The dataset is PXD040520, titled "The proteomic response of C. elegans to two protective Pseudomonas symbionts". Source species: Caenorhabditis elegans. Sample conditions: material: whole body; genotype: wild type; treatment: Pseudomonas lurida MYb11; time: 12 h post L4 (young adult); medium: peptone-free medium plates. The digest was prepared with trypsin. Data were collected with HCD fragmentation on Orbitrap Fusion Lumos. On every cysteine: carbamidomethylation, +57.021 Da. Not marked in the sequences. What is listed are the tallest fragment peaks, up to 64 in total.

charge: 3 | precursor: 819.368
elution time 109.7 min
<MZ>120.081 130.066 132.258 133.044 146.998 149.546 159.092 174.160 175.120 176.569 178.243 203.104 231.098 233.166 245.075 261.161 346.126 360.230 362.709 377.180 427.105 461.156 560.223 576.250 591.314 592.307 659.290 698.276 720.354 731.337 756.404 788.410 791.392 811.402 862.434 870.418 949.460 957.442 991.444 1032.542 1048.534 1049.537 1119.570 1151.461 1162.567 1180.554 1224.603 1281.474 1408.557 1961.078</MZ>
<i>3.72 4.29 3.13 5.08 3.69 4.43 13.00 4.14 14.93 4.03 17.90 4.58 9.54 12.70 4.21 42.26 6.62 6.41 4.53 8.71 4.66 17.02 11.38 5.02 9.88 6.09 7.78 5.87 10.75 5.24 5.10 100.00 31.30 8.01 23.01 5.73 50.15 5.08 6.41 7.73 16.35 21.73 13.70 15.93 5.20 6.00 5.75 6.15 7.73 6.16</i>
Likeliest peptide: IRDQSSCGSCWAVSAAETISDR (confident)
Modified residues: only the fixed ones | Matched intensity: 36% | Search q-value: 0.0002 | Species: Caenorhabditis elegans | Neutral mass: 2455.082 Da
Interpreted peaks:
immonium C(cam) 133.044
immonium W 159.092
y1 175.120
y3 377.180
y5 591.314
y6 720.354
y7 791.392
y8 862.434
y9 949.460
b9 991.444
y10 1048.534
y11 1119.570
b10 1151.461